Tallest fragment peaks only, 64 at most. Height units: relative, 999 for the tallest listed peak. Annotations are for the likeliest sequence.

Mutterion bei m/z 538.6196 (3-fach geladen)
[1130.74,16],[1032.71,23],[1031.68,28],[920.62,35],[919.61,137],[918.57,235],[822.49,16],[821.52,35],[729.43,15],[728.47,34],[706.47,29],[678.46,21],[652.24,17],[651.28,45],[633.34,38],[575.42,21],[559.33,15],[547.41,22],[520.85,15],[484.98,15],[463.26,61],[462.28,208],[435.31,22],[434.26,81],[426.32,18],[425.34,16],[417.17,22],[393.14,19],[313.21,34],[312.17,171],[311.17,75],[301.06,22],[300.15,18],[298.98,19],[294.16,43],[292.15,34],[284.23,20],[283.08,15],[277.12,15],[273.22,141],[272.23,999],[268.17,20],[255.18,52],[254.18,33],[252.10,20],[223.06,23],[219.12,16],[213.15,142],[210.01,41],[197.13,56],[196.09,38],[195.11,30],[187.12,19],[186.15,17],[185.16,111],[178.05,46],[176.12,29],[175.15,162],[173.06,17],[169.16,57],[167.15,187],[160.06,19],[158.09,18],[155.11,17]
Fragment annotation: 175.15 [y1] | 272.23 [y2] | 728.47 [y6] | 213.15 [b2] | 312.17 [b3] | 254.18 [y2-H2O] | 255.18 [y2-NH3] | 195.11 [b2-H2O] | 294.16 [b3-H2O] | 185.16 [a2] | 284.23 [a3] | 729.43 [y6 13C]
Proposed peptide: DPVIPGIH(cam)PFPDPR 45%; DPVIPGIHPFPD(cam)PR 10%
Localization is not certain.
Neutral mass: 1612.837 Da

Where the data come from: Protein cleavage by trypsin. Fragmentation method: HCD. Fragment tolerance: 0.5 m/z.